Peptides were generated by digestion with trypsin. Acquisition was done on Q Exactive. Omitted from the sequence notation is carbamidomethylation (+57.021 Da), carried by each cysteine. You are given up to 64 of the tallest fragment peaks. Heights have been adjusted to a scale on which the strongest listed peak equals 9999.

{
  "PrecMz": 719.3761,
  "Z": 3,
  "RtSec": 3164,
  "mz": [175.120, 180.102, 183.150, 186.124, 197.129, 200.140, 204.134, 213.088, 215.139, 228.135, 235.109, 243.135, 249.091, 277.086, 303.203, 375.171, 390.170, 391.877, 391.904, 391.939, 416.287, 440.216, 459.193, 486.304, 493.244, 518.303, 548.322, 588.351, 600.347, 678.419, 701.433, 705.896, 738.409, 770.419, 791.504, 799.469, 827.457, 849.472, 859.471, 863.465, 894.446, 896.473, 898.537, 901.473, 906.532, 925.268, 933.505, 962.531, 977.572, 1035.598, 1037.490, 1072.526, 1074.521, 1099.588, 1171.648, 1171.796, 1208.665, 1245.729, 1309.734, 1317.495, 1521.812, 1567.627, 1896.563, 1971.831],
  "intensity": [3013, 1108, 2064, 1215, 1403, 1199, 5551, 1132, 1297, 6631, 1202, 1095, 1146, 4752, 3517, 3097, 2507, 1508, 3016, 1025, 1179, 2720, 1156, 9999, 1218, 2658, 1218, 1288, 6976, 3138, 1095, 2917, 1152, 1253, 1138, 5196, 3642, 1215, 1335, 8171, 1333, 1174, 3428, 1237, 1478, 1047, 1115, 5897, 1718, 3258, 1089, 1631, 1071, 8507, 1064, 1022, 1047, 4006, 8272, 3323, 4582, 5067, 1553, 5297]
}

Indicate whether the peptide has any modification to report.
Yes, this peptide carries oxidation on M4 and oxidation on M16.

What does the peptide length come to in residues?
Residues: 20.

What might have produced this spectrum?
- GGIM[Oxidation]EIETPIHVSNVM[Oxidation]IVGK - 99%

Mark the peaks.
y2 = 204.134; y3 = 303.203; y4 = 416.287; y8 = 863.465; y9 = 962.531; y10 = 1099.588; y12 = 1309.734; y13^2+ = 705.896; y14^2+ = 770.419; b3 = 228.135; b4 = 375.171; y2-H2O = 186.124; y8-CH4SO = 799.469; y9-CH4SO = 898.537; y10-CH4SO = 1035.598; y12-CH4SO = 1245.729; y14-H2O = 1521.812; b5-CH4SO = 440.216; a3 = 200.140; int. IM[Oxidation]E = 390.170

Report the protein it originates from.
Large ribosomal subunit protein uL24 (rplX, A0A0B7H208, Treponema phagedenis), residues 58 to 77.